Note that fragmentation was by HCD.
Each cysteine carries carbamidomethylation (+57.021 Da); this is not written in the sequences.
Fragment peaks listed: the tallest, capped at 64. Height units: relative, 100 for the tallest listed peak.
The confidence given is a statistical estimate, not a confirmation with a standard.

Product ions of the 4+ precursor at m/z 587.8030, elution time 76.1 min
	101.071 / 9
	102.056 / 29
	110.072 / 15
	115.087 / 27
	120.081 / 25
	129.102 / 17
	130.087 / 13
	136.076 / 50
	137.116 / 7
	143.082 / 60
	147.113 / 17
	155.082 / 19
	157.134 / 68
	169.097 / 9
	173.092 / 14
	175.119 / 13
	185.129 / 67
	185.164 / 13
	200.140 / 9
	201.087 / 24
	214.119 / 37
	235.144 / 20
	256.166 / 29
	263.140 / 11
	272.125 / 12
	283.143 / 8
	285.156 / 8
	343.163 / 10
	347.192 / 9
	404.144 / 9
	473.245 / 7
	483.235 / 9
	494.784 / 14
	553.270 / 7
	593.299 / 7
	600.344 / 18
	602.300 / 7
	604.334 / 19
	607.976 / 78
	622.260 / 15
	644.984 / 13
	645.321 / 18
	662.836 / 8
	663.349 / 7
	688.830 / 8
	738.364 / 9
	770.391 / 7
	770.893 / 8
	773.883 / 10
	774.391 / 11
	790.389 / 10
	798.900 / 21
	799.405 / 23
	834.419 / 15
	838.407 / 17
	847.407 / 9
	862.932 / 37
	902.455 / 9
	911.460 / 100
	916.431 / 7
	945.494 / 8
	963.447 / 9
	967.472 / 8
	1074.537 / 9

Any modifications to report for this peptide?
No, there is none to report.

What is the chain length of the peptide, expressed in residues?
Residues: 23.

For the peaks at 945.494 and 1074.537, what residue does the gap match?
The spacing of 129.043 matches glutamate (E), whose residue mass is 129.043.

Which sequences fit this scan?
LAAAAEPGAGSQHLEVRDEVAEK
Confidence: confident

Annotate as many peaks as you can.
immonium Q 101.071
immonium E 102.056
immonium H 110.072
internal AA-CO 115.087
y1-H2O 129.102
y1-NH3 130.087
internal AA 143.082
y1 147.113
internal PG 155.082
a2 157.134
internal AE-CO 173.092
b2 185.129
internal AE 201.087
internal AAA 214.119
b3 256.166
internal AAE 272.125
internal AAAA 285.156
internal AAAE 343.163
y3 347.192
y8++ 473.245
y17+++ 607.976
y11++ 662.836
b8-H2O 663.349
y13++ 770.391
y13++ M+1 770.893
y14-NH3++ 790.389
y14++ 798.900
y14++ M+1 799.405
y15++ 834.419
y16++ 862.932
y17-H2O++ 902.455
y17++ 911.460
y8 945.494
y18-NH3++ 967.472
y9 1074.537

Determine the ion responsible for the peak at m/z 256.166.
For m/z 256.166, the assignment is b3: the first 3 residues (LAA), charge 1+.

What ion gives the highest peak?
The peak at m/z 911.460 comes from y17++, that is, the last 17 residues (PGAGSQHLEVRDEVAEK), charge 2+.

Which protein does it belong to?
DNA replication licensing factor MCM6 (MCM6, Q14566), residues 3 to 25.